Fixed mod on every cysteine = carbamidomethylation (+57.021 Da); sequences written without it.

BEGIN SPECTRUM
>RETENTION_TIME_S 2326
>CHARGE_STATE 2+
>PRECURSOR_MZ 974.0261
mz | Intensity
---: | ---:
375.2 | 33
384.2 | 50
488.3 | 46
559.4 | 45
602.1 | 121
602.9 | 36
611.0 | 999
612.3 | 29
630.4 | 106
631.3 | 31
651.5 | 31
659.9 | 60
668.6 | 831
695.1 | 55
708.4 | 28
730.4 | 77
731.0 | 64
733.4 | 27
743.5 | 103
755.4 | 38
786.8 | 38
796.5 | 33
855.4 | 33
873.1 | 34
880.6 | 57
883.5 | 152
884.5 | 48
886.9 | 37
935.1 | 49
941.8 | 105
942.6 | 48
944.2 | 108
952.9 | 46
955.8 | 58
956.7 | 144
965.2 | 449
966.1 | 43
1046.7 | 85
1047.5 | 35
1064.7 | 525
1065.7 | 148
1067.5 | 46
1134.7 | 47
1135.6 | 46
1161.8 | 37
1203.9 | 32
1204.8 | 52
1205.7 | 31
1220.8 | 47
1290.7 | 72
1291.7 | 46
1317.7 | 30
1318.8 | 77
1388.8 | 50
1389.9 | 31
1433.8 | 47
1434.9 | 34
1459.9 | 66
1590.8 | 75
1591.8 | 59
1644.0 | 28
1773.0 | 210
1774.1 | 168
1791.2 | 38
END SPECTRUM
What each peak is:
- y3, 375.2
- y4, 488.3
- y5, 559.4
- y6, 630.4
- y7, 743.5
- y8, 880.6
- y10, 1064.7
- y11, 1220.8
- y11++, 611.0
- y12++, 668.6
- b4, 384.2
- b8, 883.5
- b10, 1067.5
- b11, 1204.8
- b13, 1388.8
- b14, 1459.9
- b16, 1644.0
- b17, 1773.0
- y10-H2O, 1046.7
- y11-H2O++, 602.1
- y12-NH3, 1318.8
- y13-NH3, 1433.8
- parent-H2O++, 965.2
- y6 isotope, 631.3
- b8 isotope, 884.5
- y10-H2O isotope, 1047.5
- y10 isotope, 1065.7
- b11 isotope, 1205.7
- b13 isotope, 1389.9
- y13-NH3 isotope, 1434.9
- b17 isotope, 1774.1
Suggested sequence: ALQAIDDRPSHLAALAER
Chance of being right: 99%
Modified residues: none; Formula: C83H139N27O27; Calculated monoisotopic mass: 1946.0334 Da; Mass error: +2.2 ppm; Intensity explained: 74%; Bond coverage: 12 of 17; From protein: Porphobilinogen deaminase (hemC, U1FB91); Observed mass: 1946.038 Da; Order not shown by the fragments: A1-A4, I5-D6, P9-S10

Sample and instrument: Sample from Cutibacterium granulosum DSM 20700. Protease: trypsin. The peptide ions were fragmented by CID; the mass spectrometer was Orbitrap Fusion Lumos. The fragment scans are low resolution (about ±0.5 m/z).